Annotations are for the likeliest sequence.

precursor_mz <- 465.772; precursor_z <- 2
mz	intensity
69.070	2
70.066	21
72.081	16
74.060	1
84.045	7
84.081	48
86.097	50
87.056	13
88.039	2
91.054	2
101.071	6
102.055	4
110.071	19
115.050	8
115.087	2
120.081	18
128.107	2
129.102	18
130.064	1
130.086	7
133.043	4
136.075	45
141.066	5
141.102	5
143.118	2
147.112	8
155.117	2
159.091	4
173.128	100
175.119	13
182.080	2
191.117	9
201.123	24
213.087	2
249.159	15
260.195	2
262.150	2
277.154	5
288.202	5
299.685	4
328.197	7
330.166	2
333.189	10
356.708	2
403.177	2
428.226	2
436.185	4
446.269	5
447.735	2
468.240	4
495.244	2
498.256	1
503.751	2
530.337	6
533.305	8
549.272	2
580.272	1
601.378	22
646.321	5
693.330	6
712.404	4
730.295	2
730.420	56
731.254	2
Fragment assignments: 175.119 -> y1 +R; 288.202 -> y2 +I; 530.337 -> y3 +K(+114.04); 601.378 -> y4 +A; 730.420 -> y5 +E; 201.123 -> b2 +SI; 330.166 -> b3 +E; 712.404 -> y5-H2O; 356.708 -> y5-H2O^2+; 173.128 -> a2; 84.045 -> imm. E-H2O; 86.097 -> imm. L/I; 102.055 -> imm. E
Top candidate: SIEAK(+114.04)IR
Posterior probability: 0.90
Runners-up: SIEAK(+114.04)LR (0.05)
The sequence fits with Ile and with Leu.
Share of listed intensity explained: 45%; Bonds covered: 5 of 6; Measured neutral mass: 929.529 Da

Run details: Species of origin: Mus musculus. Sample conditions: material: macrophages; treatment: vehicle (PBS); extract: K-ε-GG ubiquitin remnant peptide enrichment. The peptides come from proteins digested with trypsin. MS instrument: Q Exactive | fragmentation: HCD.